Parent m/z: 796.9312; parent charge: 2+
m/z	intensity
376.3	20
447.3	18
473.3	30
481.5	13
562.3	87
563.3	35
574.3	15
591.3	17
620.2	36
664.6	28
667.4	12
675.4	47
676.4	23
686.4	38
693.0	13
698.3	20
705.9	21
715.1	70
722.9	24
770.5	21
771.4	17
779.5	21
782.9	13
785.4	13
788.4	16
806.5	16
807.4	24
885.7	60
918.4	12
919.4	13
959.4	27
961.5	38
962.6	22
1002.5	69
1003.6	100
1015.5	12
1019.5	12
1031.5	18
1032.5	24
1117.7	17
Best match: FLESNPVMIDAK(tmt)
Certainty: confident, 99%
PTMs: a TMT 6/10/11-plex tag on K12
Precursor mass error: -0.3 ppm
Intensity explained: 33%
Bonds covered: 6 of 11
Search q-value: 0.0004
Measured neutral mass: 1591.848 Da
Fragment annotation:
mz,ion
376.3,y1
447.3,y2
562.3,y3
563.3,y3 iso1
574.3,b5-NH3
591.3,b5
675.4,y4
676.4,y4 iso1
806.5,y5
918.4,b8
1002.5,y7
1031.5,b9

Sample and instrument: The analysed material came from Homo sapiens. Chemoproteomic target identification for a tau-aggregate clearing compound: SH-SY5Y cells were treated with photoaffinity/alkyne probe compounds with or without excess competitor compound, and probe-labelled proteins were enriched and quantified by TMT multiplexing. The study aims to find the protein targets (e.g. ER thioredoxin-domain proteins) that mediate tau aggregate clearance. Conditions of this sample: strain: SH-SY5Y; material: cell lysate; extract: streptavidin enrichment of probe-labelled proteins. Digestion enzyme: trypsin. Spectra were recorded on Orbitrap Fusion Lumos using CID fragmentation. Fragment tolerance: 0.5 m/z.